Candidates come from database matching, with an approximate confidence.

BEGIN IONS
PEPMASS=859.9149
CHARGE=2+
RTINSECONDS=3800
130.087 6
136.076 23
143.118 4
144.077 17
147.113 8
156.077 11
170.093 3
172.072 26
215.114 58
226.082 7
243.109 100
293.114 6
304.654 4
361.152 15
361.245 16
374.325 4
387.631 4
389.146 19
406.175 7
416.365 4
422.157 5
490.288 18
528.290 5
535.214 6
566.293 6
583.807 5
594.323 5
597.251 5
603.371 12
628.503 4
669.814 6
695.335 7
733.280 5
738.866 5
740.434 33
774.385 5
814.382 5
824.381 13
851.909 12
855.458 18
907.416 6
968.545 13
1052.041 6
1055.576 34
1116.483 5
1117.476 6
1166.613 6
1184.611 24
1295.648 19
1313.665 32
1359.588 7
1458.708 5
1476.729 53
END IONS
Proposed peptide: [Carbamidomethyl]-NAYEESLDHLETLK
Confidence in the match: 0.80
Close rivals: none found
Neutral mass: 1717.815 Da
What each peak is:
- 130.087: y1-NH3
- 136.076: immonium Y
- 144.077: a1
- 147.113: y1
- 172.072: b1
- 215.114: a2
- 226.082: b2-NH3
- 243.109: b2
- 293.114: YE internal
- 361.245: y3
- 389.146: b3-NH3
- 406.175: b3
- 422.157: YEE internal
- 490.288: y4
- 528.290: y9++
- 535.214: b4
- 583.807: y10-H2O++
- 603.371: y5
- 733.280: b6-H2O
- 738.866: y12++
- 740.434: y6
- 774.385: y13++
- 855.458: y7
- 968.545: y8
- 1055.576: y9
- 1166.613: y10-H2O
- 1184.611: y10
- 1295.648: y11-H2O
- 1313.665: y11
- 1458.708: y12-H2O
- 1476.729: y12

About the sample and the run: Sample species: Mus musculus. Proteins were subjected to digestion with trypsin. Analysis was carried out on Q Exactive.